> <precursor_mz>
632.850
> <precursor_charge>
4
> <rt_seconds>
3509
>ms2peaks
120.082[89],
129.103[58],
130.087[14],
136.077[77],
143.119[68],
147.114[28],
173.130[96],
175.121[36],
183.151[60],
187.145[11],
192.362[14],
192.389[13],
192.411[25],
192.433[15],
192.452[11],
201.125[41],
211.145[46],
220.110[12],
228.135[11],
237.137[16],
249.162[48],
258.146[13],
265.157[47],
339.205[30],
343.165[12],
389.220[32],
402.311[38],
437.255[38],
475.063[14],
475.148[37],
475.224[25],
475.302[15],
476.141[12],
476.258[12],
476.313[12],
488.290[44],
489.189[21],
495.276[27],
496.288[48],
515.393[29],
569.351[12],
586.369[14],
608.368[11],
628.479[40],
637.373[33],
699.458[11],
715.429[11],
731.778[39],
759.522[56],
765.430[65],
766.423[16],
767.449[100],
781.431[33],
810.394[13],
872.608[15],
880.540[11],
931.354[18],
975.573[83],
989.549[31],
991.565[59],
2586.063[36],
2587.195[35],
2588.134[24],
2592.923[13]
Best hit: SIVHPSYNSNTLNNDIMLIK[Methyl]LK
Match probability: 40%
Fragment assignments: 129.103 (y1-H2O+), 130.087 (y1-NH3+), 136.077 (imm. Y), 147.114 (y1+), 173.130 (a2+), 201.125 (b2+), 343.165 (internal NDI), 402.311 (y3+), 437.255 (b4+), 515.393 (y4+), 608.368 (y10++), 628.479 (y5+), 715.429 (y12++), 759.522 (y6+), 872.608 (y7+)

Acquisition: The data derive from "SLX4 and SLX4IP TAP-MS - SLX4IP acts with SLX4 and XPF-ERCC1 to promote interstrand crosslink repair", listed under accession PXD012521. Biological source: Homo sapiens. Recorded for this sample: strain: HEK293T; material: cells; treatment: mitomycin C; dose: 100 ng/ml; time: 24 h; extract: tandem affinity purification (streptavidin and S-protein beads). Enzymatic digestion was performed using trypsin. The instrument in this experiment was Q Exactive; ions were fragmented by HCD.